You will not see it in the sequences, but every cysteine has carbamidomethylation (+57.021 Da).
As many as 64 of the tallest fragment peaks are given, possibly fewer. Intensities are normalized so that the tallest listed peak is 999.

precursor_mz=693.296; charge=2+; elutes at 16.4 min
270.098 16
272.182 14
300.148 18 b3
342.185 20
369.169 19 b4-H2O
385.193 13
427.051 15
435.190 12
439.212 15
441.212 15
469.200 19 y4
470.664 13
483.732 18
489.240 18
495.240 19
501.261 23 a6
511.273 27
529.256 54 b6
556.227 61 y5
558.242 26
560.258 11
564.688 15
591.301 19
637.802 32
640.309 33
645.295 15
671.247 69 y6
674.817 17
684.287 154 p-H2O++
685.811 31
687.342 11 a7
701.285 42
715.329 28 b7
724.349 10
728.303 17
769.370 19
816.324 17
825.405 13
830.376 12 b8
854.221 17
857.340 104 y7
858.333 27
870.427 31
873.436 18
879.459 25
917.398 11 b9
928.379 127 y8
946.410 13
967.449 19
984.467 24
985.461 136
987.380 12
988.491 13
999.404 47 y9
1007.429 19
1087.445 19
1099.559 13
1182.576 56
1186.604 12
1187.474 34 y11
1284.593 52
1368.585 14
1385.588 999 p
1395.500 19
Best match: TPTSAAWDSPESH
Confidence in the match: 99%
PTMs: none; Molecular formula: C59H84N16O23; Explained intensity: 63%; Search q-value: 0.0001; Source protein: Cystathionine beta-synthase (PDIGIT_LOCUS10559, A0A9W4XXB6); Location: 128-140; Species: Periconia digitata; Observed mass: 1384.577 Da

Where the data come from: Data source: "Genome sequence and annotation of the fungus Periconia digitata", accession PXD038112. Species: Periconia digitata. Sample conditions: strain: Y3 (CNCM I-4278); material: mycelium. Enzyme used for proteolysis: trypsin. Instrument | timsTOF Pro.